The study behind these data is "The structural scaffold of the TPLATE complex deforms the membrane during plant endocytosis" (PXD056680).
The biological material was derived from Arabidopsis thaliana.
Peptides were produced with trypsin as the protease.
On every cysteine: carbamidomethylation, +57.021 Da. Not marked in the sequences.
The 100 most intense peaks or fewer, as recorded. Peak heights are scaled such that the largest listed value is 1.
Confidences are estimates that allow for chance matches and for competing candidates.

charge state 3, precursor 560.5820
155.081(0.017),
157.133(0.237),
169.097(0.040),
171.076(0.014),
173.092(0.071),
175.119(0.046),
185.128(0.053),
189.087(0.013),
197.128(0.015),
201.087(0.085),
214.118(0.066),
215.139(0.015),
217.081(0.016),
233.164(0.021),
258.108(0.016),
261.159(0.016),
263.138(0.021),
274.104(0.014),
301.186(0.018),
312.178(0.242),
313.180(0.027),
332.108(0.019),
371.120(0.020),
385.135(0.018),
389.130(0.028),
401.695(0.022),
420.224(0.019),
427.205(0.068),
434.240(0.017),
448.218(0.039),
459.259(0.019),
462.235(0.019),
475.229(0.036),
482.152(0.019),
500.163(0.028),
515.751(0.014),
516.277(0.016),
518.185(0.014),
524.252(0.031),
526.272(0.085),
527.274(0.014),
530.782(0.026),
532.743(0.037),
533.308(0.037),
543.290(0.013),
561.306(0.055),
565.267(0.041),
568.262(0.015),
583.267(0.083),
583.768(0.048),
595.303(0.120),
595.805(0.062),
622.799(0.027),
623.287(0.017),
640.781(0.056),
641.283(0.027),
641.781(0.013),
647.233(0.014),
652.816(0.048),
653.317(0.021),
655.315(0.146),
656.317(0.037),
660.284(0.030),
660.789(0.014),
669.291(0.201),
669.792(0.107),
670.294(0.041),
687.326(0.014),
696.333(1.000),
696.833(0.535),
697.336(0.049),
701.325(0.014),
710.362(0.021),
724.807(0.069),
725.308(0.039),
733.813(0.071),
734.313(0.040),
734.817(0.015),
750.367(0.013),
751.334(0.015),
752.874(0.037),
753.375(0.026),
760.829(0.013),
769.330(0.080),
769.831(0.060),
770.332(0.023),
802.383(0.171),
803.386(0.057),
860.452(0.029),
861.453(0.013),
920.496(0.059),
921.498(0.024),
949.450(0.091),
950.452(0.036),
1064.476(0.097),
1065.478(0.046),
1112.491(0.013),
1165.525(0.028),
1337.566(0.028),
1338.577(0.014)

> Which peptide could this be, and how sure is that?
AAAEGN(+0.98)TDFFEVDHR [0.99]

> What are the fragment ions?
173.092 int AE-CO, 175.119 y1+, 189.087 int N(+0.98)T-CO, 201.087 int AE, 214.118 b3+, 217.081 int N(+0.98)T, 258.108 int AEG, 274.104 int GN(+0.98)T, 312.178 y2+, 313.180 y2+ M+1, 332.108 int N(+0.98)TD, 389.130 int GN(+0.98)TD, 401.695 y6++, 427.205 y3+, 475.229 y7++, 526.272 y4+, 527.274 y4+ M+1, 532.743 y8++, 583.267 y9++, 583.768 y9++ M+1, 640.781 y10++, 641.283 y10++ M+1, 641.781 y10++ M+2, 655.315 y5+, 656.317 y5+ M+1, 660.284 y11-H2O++, 660.789 y11-H2O++ M+1, 669.291 y11++, 669.792 y11++ M+1, 670.294 y11++ M+2, 724.807 y12-H2O++, 725.308 y12-H2O++ M+1, 733.813 y12++, 734.313 y12++ M+1, 734.817 y12++ M+2, 769.330 y13++, 769.831 y13++ M+1, 770.332 y13++ M+2, 802.383 y6+, 803.386 y6+ M+1, 949.450 y7+, 950.452 y7+ M+1, 1064.476 y8+, 1065.478 y8+ M+1, 1165.525 y9+, 1337.566 y11+, 1338.577 y11+ M+1

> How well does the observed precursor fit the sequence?
Calculated m/z 560.5814 implies an error of +1.1 ppm.

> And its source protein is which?
(thale cress) hypothetical protein (AXX17_At5g56720, A0A178UDG0), residues 623 to 637; it is shared, with other genes numbering 1.

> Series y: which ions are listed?
y1, y2, y3, y4, y5, y6, y7, y8, y9, y10, y11, y12 and y13.